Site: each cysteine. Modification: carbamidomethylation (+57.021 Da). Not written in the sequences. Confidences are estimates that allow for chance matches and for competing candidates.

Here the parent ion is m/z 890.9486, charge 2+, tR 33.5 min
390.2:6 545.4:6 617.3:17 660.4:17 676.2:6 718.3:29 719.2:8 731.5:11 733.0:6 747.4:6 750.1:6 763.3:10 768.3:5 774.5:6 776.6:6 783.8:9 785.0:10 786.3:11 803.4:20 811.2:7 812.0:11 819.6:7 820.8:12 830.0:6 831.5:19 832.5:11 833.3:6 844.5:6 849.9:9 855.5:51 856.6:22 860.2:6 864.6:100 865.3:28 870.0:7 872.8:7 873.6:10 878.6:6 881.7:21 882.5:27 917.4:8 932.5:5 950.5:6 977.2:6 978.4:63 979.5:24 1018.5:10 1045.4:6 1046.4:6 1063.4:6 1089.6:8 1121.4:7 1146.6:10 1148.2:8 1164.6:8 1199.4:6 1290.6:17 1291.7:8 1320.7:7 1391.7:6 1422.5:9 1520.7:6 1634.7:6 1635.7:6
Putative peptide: LTMDENVFLTQVENK
Confidence: firm
Also possible: none found
Modifications: none
Chemical formula: C77H125N19O27S
Calculated mass: 1779.8713 Da
Matched intensity: 39%
Cleavages seen: 9 of 14
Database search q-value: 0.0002
Precursor neutral mass: 1779.883 Da
Stretches of unproven order: L1-T2, M3-D4, E5-V7, Q11-V12
Peak labels: 390.2 -> y3, 617.3 -> y5, 676.2 -> a6, 718.3 -> y6, 719.2 -> y6 iso1, 783.8 -> y13^2, 786.3 -> b7-NH3, 803.4 -> b7, 831.5 -> y7, 832.5 -> y7 iso1, 881.7 -> precursor-H2O^2, 932.5 -> b8-H2O, 950.5 -> b8, 978.4 -> y8, 979.5 -> y8 iso1, 1045.4 -> b9-H2O, 1046.4 -> b9-NH3, 1063.4 -> b9, 1146.6 -> b10-H2O, 1164.6 -> b10, 1320.7 -> y11, 1391.7 -> b12, 1520.7 -> b13, 1634.7 -> b14, 1635.7 -> b14 iso1

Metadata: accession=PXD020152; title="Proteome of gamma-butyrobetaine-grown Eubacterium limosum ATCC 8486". Organism of origin: Eubacterium limosum. Experimental condition: strain: ATCC 8486; genome: CP019962.1; material: cells; treatment: gamma-butyrobetaine as growth substrate; dose: 50 mM; medium: defined anaerobic low salt medium. Cleaved with trypsin. Spectrometer: Orbitrap Fusion. Fragments were measured at unit resolution, so match them within 0.5 m/z.